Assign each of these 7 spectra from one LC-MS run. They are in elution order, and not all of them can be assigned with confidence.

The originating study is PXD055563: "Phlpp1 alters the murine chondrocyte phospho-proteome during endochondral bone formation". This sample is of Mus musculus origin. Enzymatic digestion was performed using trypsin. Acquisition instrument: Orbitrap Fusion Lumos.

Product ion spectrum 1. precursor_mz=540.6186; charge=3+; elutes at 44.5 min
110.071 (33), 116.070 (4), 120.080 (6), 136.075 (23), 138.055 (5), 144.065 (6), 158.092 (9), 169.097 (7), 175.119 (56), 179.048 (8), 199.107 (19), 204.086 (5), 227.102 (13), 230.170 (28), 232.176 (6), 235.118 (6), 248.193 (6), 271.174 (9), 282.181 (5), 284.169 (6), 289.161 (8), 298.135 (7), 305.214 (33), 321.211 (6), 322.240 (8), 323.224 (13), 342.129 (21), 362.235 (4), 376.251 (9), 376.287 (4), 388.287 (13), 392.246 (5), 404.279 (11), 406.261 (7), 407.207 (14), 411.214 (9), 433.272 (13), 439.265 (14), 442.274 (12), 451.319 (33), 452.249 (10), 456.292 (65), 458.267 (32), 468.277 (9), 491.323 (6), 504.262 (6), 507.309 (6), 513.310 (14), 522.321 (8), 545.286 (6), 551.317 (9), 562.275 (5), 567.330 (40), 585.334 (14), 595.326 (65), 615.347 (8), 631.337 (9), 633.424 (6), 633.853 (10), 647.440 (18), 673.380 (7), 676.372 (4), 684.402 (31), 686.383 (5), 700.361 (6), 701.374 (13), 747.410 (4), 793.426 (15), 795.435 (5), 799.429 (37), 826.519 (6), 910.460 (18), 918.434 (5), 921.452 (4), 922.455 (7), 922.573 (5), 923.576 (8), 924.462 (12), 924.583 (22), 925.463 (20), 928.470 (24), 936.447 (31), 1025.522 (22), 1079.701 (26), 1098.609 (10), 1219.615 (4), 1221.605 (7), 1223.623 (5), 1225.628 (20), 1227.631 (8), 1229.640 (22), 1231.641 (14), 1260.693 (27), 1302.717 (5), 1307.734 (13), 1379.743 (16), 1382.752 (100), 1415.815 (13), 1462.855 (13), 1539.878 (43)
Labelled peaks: 175.119 = y1, 456.292 = y4, 585.334 = y5, 684.402 = y6, 799.429 = y7, 928.470 = y8, 1025.522 = y9, 458.267 = b1, 595.326 = b2, 411.214 = b4^2+, 936.447 = b5, 158.092 = y1-17, 271.174 = y2-17, 439.265 = y4-17, 910.460 = y8-18, 504.262 = y9-18^2+, 289.161 = b2-18^2+, 918.434 = b5-18, 567.330 = a2, 282.181 = int(PAL), 342.129 = int(PED), 110.071 = H immonium, 305.214 = whole tag
Candidate sequences:
  [TMTpro]-H[Oxidation]HPEDVEPALR [0.55]
  [TMTpro]-HH[Oxidation]PEDVEPALR [0.20]
The fragments leave the site open.

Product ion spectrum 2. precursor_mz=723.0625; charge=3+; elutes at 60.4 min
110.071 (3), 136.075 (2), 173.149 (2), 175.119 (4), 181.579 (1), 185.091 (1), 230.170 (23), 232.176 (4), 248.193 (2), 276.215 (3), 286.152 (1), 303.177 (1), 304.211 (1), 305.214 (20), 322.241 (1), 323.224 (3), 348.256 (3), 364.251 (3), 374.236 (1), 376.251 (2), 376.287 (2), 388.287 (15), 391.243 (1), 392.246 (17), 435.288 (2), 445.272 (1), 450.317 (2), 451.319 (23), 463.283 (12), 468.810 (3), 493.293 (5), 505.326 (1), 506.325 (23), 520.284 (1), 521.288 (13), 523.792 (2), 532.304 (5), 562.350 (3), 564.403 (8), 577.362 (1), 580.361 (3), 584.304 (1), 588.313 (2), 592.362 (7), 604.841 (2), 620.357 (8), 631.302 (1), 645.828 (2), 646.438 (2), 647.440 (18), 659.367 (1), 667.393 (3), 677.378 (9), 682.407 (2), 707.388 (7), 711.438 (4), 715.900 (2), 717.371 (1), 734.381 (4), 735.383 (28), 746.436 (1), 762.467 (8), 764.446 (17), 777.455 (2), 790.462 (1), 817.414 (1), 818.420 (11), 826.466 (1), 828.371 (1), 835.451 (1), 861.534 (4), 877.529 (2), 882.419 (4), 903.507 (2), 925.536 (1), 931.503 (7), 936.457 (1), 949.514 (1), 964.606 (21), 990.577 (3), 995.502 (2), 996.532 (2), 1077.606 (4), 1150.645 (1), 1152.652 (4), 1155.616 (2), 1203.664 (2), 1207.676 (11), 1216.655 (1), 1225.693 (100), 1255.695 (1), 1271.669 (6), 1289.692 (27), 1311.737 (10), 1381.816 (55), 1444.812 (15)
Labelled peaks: 451.319 = y1, 580.361 = y2, 667.393 = y3, 764.446 = y4, 877.529 = y5, 777.455 = y8^2+, 392.246 = b1, 463.283 = b2, 523.792 = b4^2+, 588.313 = b5^2+, 645.828 = b6^2+, 562.350 = y2-18, 746.436 = y4-18, 445.272 = b2-18, 364.251 = a1, 435.288 = a2, 305.214 = whole tag
Candidate sequences:
  [TMTpro]-SAC[Trioxidation]K[TMTpro]EDIPSEK[TMTpro] [0.40]

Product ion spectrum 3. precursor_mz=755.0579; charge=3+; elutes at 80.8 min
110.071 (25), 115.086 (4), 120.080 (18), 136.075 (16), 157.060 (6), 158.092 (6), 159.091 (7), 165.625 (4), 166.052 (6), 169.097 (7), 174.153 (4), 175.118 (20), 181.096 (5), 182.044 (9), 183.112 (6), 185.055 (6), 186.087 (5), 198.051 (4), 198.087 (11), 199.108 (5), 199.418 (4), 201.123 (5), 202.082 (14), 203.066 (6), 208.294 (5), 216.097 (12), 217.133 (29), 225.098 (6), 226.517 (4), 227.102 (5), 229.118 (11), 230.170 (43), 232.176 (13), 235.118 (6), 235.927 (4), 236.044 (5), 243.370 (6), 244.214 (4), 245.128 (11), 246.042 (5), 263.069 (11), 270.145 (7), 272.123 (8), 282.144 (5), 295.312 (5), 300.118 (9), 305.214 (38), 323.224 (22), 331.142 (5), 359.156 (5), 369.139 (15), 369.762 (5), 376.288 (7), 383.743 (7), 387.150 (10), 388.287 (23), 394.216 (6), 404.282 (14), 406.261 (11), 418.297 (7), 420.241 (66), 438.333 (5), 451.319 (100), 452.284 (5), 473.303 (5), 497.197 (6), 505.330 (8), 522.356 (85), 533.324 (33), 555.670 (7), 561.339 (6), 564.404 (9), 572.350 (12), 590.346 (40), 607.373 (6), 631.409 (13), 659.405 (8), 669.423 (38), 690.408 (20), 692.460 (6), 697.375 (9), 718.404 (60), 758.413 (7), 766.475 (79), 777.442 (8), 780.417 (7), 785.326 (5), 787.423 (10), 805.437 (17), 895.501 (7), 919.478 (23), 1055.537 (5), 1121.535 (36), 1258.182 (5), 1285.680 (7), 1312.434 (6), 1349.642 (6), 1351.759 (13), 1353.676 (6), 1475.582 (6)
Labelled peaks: 451.319 = y1, 522.356 = y2, 669.423 = y3, 766.475 = y4, 383.743 = y4^2+, 420.241 = b1, 533.324 = b2, 590.346 = b3, 718.404 = b4, 805.437 = b5, 919.478 = b6, 1121.535 = b8, 1349.642 = b10, 787.423 = b5-18, 505.330 = a2, 690.408 = a4, 777.442 = a5, 158.092 = int(GQ-28), 185.055 = int(SD-18), 186.087 = int(GQ), 198.087 = int(QS-18), 201.123 = int(DL-28), 202.082 = int(SN), 203.066 = int(SD), 216.097 = int(QS), 217.133 = int(PF-28), 229.118 = int(DL), 245.128 = int(PF), 263.069 = int(DM[Oxidation]), 120.080 = F immonium, 305.214 = whole tag
Candidate sequences:
  [TMTpro]-DLGQSNSDLDM[Oxidation]PFAK[TMTpro] isolated at M+1 [0.99]
Elemental formula: C85[13C]14H158N20[15N]4O33S
Matched intensity: 59%

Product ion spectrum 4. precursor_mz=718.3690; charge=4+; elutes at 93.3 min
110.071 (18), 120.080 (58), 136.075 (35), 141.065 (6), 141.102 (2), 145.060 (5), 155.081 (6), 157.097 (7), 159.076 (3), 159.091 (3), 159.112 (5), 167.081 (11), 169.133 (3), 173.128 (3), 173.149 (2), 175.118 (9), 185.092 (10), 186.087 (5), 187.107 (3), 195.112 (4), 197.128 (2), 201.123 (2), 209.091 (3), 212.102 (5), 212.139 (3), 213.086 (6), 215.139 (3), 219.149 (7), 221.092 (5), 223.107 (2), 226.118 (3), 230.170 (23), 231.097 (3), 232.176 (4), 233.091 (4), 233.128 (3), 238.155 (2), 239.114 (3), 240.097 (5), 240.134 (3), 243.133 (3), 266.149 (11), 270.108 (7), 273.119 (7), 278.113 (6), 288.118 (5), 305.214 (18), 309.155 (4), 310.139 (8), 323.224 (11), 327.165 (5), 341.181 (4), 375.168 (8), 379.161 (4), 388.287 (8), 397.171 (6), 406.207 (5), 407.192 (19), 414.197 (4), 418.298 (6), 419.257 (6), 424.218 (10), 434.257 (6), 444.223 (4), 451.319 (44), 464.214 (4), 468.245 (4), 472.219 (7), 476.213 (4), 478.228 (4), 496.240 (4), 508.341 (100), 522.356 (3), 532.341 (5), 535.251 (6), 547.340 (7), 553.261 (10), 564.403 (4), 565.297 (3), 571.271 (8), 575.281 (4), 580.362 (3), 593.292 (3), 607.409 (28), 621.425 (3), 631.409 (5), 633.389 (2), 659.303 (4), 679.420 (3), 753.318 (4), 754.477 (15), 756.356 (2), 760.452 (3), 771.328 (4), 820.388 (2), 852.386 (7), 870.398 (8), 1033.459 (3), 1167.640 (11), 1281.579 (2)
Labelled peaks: 451.319 = y1, 508.341 = y2, 607.409 = y3, 754.477 = y4, 221.092 = b2, 278.113 = b3, 375.168 = b4, 472.219 = b5, 771.328 = b8, 870.398 = b9, 1033.459 = b10, 753.318 = b8-18, 852.386 = b9-18, 444.223 = a5, 141.065 = int(GT-18), 145.060 = int(SG), 155.081 = int(GP), 157.097 = int(VG), 159.076 = int(GT), 159.112 = int(SV-28), 167.081 = int(PS-18), 185.092 = int(PS), 186.087 = int(GQ), 187.107 = int(SV), 195.112 = int(PP), 212.102 = int(GGP), 213.086 = int(PD), 215.139 = int(EI-28), 226.118 = int(QP), 231.097 = int(TE), 243.133 = int(EI), 270.108 = int(GTE-18), 273.119 = int(SGQ), 288.118 = int(GTE), 309.155 = int(GGPP), 310.139 = int(PPD), 341.181 = int(PSVG), 397.171 = int(PPDS), 407.192 = int(PPPD), 496.240 = int(PPDSV), 571.271 = int(PSVGTE), 593.292 = int(PPPDSV), 659.303 = int(PPDSVY), 120.080 = F immonium, 136.075 = Y immonium, 305.214 = whole tag
Candidate sequences:
  YGGPPPDSVYSGQQPSVGTEIFVGK[TMTpro] [0.90]
Elemental formula: C124[13C]7H197N29[15N]2O41
Matched intensity: 65%

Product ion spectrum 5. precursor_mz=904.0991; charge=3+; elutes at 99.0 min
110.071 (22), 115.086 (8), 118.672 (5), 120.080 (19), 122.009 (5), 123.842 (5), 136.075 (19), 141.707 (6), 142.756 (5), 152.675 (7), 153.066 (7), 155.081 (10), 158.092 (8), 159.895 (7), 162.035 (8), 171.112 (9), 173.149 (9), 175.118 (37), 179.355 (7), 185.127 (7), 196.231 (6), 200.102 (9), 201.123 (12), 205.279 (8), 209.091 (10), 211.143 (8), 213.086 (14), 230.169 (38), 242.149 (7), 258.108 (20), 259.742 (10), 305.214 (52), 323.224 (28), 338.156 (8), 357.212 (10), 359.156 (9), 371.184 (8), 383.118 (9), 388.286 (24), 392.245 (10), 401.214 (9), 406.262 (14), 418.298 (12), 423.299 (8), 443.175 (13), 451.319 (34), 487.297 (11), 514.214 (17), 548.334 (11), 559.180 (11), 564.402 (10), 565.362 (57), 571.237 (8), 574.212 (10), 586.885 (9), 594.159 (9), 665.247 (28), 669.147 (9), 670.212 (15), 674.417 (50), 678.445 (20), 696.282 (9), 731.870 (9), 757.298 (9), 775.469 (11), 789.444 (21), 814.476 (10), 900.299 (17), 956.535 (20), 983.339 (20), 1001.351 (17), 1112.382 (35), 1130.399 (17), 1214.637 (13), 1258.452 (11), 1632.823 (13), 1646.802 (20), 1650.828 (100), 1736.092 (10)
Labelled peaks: 451.319 = y1, 565.362 = y2, 678.445 = y3, 956.535 = y5, 900.299 = b8, 1001.351 = b9, 1130.399 = b10, 1258.452 = b11, 548.334 = y2-17, 209.091 = b2-18, 670.212 = b6-18, 983.339 = b9-18, 1112.382 = b10-18, 242.149 = int(AAV), 359.156 = int(TEQ), 443.175 = int(PDTE), 559.180 = int(PAC[Carbamidomethyl]DD), 571.237 = int(PDTEQ), 136.075 = Y immonium, 305.214 = whole tag
Candidate sequences:
  EPAC[Carbamidomethyl]DDPDTEQAALAAVDYINK[TMTpro] [0.90]
Elemental formula: C109[13C]7H181N27[15N]2O43S
Matched intensity: 33%

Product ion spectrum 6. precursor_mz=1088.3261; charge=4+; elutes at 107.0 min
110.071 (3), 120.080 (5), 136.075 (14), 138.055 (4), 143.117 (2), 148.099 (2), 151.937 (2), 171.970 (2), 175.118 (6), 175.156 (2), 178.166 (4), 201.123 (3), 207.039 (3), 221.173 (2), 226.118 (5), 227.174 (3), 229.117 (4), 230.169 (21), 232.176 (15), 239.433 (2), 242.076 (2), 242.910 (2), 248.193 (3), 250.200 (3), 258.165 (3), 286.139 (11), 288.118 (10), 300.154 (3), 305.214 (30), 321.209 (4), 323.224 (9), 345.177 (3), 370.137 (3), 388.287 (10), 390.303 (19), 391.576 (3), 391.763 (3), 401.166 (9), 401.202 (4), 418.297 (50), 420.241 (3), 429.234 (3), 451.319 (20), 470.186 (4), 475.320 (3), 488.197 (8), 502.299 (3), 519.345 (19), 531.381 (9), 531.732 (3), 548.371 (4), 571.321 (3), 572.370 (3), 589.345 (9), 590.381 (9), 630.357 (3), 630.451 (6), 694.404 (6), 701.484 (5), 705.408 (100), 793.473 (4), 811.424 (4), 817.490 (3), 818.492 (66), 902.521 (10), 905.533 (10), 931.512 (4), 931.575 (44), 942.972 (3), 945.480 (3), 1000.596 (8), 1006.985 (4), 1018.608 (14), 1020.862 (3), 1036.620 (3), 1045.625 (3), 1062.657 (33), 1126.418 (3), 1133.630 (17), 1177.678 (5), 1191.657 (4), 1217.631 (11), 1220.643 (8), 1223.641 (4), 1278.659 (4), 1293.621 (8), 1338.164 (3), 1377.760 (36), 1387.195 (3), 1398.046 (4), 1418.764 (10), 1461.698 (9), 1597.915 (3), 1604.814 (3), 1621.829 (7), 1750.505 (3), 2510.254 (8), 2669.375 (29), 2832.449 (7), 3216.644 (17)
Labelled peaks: 451.319 = y1, 694.404 = y3, 793.473 = y4, 1062.657 = y6, 1177.678 = y7, 589.345 = y7^2+, 1377.760 = y9, 1621.829 = y11, 811.424 = y11^2+, 1006.985 = y14^2+, 418.297 = b1, 519.345 = b2, 590.381 = b3, 705.408 = b4, 818.492 = b5, 931.575 = b6, 1018.608 = b7, 1133.630 = b8, 1418.764 = b11, 1045.625 = y6-17, 1604.814 = y11-17, 1278.659 = y16-17^2+, 572.370 = b3-18, 1000.596 = b7-18, 390.303 = a1, 201.123 = int(LS), 226.118 = int(PQ), 227.174 = int(LL), 229.117 = int(DL), 286.139 = int(N[Deamidated]GI), 288.118 = int(TAD), 300.154 = int(ADL), 401.166 = int(N[Deamidated]GID), 401.202 = int(TADL), 429.234 = int(DLLS), 120.080 = F immonium, 136.075 = Y immonium, 305.214 = whole tag
Candidate sequences:
  [TMTpro]-ITADLLSN[Deamidated]GIDVYPQK[TMTpro]EFDEDAEDRLVNEK[TMTpro] [0.90]
Elemental formula: C173[13C]21H308N40[15N]6O65
Matched intensity: 64%

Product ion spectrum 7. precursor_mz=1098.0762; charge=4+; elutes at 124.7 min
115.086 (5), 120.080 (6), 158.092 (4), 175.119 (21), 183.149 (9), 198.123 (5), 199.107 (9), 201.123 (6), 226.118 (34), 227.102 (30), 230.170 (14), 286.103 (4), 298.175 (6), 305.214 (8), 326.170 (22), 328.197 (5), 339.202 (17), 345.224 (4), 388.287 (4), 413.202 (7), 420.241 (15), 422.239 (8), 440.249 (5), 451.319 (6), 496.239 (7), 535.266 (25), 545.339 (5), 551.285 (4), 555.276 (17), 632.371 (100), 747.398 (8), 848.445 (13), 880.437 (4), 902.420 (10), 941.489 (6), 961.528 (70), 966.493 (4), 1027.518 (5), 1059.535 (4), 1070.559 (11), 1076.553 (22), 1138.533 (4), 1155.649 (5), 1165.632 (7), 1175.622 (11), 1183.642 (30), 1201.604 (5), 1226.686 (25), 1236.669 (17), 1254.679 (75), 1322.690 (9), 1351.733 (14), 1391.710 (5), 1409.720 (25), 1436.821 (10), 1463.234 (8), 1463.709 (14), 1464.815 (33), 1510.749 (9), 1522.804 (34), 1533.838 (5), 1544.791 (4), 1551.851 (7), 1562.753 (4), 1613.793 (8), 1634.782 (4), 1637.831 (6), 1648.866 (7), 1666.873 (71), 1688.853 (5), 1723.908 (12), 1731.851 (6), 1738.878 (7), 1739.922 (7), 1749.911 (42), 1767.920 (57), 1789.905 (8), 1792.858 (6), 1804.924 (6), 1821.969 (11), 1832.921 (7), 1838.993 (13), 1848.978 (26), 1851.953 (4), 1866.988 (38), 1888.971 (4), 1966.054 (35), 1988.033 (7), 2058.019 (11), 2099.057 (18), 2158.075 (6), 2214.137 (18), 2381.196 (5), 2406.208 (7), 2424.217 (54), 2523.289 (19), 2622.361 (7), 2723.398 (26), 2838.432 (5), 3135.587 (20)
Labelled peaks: 175.119 = y1, 345.224 = y3, 545.339 = y5, 632.371 = y6, 747.398 = y7, 848.445 = y8, 961.528 = y9, 1076.553 = y10, 1175.622 = y11, 1322.690 = y12, 1409.720 = y13, 1522.804 = y14, 1637.831 = y15, 1738.878 = y16, 1851.953 = y17, 2424.217 = y22, 2523.289 = y23, 2622.361 = y24, 2723.398 = y25, 2838.432 = y26, 1463.234 = y27^2+, 3135.587 = y29, 420.241 = b1, 535.266 = b2, 1183.642 = b5, 1254.679 = b6, 1351.733 = b7, 1464.815 = b8, 1551.851 = b9, 1666.873 = b10, 1767.920 = b11, 1866.988 = b12, 1966.054 = b13, 2214.137 = b15, 158.092 = y1-17, 328.197 = y3-17, 1059.535 = y10-17, 1391.710 = y13-18, 2406.208 = y22-18, 1165.632 = b5-18, 1236.669 = b6-18, 1533.838 = b9-18, 1648.866 = b10-18, 1749.911 = b11-18, 1848.978 = b12-18, 1155.649 = a5, 1226.686 = a6, 1436.821 = a8, 1739.922 = a11, 1838.993 = a12, 198.123 = int(PQ-28), 201.123 = int(IS), 226.118 = int(PQ), 298.175 = int(PIS), 339.202 = int(PQL), 413.202 = int(PISD), 440.249 = int(PQLT), 555.276 = int(PQLTD), 120.080 = F immonium, 305.214 = whole tag
Candidate sequences:
  [TMTpro]-DDK[TMTpro]ESAPISDTVVPEVPQLTDLSFVDITDSSIGLR plus a sodium ion in place of a proton (+21.982 Da), site not determined [0.90]